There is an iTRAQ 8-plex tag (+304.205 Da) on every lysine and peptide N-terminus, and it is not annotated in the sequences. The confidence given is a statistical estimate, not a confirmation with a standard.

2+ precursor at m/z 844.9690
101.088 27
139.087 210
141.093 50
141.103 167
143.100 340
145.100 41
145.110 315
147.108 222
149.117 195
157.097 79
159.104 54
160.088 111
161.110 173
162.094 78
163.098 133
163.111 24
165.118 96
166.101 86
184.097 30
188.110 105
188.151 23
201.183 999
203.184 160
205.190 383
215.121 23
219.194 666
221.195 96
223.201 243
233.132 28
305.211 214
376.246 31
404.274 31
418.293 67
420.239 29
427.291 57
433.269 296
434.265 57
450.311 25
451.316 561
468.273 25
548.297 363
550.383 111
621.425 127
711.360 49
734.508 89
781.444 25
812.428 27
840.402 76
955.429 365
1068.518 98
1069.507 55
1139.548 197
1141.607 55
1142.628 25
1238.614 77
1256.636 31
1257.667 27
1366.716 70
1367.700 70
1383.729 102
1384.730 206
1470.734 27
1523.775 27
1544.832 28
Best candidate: QDYEDIAVK (almost certain, 99%)
Chemical formula: C61[13C]14H121N17[15N]2O24 | Theoretical neutral mass: 1687.9242 Da | Precursor error: -0.5 ppm | Bonds covered: 8 of 8 | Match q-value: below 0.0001 | From protein: UDP-N-acetylglucosamine--peptide N-acetylglucosaminyltransferase 110 kDa subunit (A0A3Q1EM85) | Observed mass: 1687.923 Da | Stretches of unproven order: none
Identified fragments: 451.316 y1, 955.429 b5, 548.297 b2, 433.269 b1, 305.211 whole tag, 1139.548 b7, 621.425 y3, 550.383 y2, 1068.518 b6, 734.508 y4, 1238.614 b8, 840.402 b4, 711.360 b3

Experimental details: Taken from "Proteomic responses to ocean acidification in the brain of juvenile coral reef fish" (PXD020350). Sample origin: Acanthochromis polyacanthus. Conditions of this sample: material: whole brain; time: juvenile, 5 weeks old; extract: protein, tryptic peptides, SCX fractionated; mixed channels: control and elevated CO2 (short-term, long-term, inter-generational) for sensitive and tolerant parental phenotypes. The peptides come from proteins digested with trypsin. Data were collected on Q Exactive HF.